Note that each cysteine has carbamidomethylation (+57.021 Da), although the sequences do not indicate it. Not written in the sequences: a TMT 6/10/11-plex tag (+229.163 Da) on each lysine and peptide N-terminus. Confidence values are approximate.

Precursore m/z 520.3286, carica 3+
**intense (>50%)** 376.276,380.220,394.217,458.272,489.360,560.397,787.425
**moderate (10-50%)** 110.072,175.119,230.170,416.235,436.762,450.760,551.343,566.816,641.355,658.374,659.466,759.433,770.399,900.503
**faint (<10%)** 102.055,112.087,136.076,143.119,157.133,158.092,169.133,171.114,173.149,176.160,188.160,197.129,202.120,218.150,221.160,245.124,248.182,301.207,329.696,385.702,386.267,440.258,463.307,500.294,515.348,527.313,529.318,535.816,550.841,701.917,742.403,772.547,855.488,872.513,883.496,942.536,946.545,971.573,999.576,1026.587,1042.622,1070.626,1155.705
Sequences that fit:
1) RGTNEIVAIK (confidence 99%)
Mods: only the fixed ones
Share of listed intensity explained: 68%
Observed mass: 1557.964 Da
Order taken from the database: G2-N4
Identified fragments:
560.397 → y3
376.276 → y1
394.217 → b5^2+
489.360 → y2
787.425 → b5
230.170 → cleaved tag
659.466 → y4
759.433 → a5
770.399 → b5-NH3
450.760 → b6^2+
900.503 → b6
658.374 → b4
641.355 → b4-NH3
500.294 → b7^2+
772.547 → y5
872.513 → a6
329.696 → b4^2+
102.055 → immonium E
883.496 → b6-NH3
112.087 → immonium R-NH3
535.816 → b8^2+
1042.622 → a8
1070.626 → b8
999.576 → b7
385.702 → b5-NH3^2+
527.313 → b3-NH3
171.114 → internal-VA
143.119 → internal-VA-CO
386.267 → b1
1155.705 → y9-H2O

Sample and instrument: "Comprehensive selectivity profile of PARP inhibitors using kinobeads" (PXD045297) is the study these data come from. This sample is of Homo sapiens origin. Sample details: material: lysate mix of HEK293, K-562, HepG2 cells and placenta; method: kinobeads pull-down, TMT labelled. Enzymatic digestion was performed using trypsin.